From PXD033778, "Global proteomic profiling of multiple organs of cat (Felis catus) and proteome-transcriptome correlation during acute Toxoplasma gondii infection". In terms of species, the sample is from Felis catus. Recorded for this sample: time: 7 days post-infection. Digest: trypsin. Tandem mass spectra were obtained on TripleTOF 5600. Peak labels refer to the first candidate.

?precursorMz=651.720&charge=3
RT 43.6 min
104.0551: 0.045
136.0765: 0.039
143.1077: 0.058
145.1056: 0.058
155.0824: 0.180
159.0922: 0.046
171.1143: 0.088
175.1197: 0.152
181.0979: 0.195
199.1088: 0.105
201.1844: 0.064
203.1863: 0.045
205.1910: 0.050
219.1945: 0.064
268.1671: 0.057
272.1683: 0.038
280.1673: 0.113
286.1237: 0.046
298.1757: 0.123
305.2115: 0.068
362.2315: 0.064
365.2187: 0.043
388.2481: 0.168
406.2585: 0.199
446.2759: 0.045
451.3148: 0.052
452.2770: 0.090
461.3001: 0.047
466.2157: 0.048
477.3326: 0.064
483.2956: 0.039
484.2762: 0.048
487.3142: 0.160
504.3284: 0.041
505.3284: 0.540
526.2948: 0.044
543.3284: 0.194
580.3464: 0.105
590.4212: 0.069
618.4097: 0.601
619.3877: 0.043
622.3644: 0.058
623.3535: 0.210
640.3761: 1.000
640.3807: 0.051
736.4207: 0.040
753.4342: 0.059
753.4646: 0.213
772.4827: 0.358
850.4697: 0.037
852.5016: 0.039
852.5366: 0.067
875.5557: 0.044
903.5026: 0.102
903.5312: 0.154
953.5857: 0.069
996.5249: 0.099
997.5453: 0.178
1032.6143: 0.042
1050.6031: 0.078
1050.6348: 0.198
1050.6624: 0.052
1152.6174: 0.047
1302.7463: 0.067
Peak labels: 175.12 [y1]; 446.28 [y4]; 543.33 [y5]; 272.17 [y5 2+]; 640.38 [y6]; 753.46 [y7]; 852.54 [y8]; 953.59 [y9]; 1050.63 [y10]; 406.26 [b1]; 505.33 [b2]; 618.41 [b3]; 772.48 [b5]; 903.53 [b6]; 526.29 [y5-NH3]; 622.36 [y6-H2O]; 623.35 [y6-NH3]; 736.42 [y7-NH3]; 1032.61 [y10-H2O]; 487.31 [b2-H2O]; 477.33 [a2]; 590.42 [a3]; 155.08 [int. PG]; 171.11 [int. GL]; 181.10 [int. PT-H2O]; 199.11 [int. PT]; 268.17 [int. IPG]; 280.17 [int. PTV-H2O]; 286.12 [int. PGM]; 298.18 [int. PTV]; 365.22 [int. IPPG]; 104.06 [immonium M]; 305.21 [intact tag]
Interpretation: [+304.2054]-TVIPGMPTVIPPGLTR - near certain
Mods: an iTRAQ 8-plex tag on the N-terminus; Chemical formula: C82[13C]7H153N22[15N]O23S; Calculated monoisotopic mass: 1952.1436 Da; Backbone bonds with an ion: 12 of 15; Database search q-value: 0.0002; Species: Felis catus; Residues the ladder does not order: P4-G5, G13-T15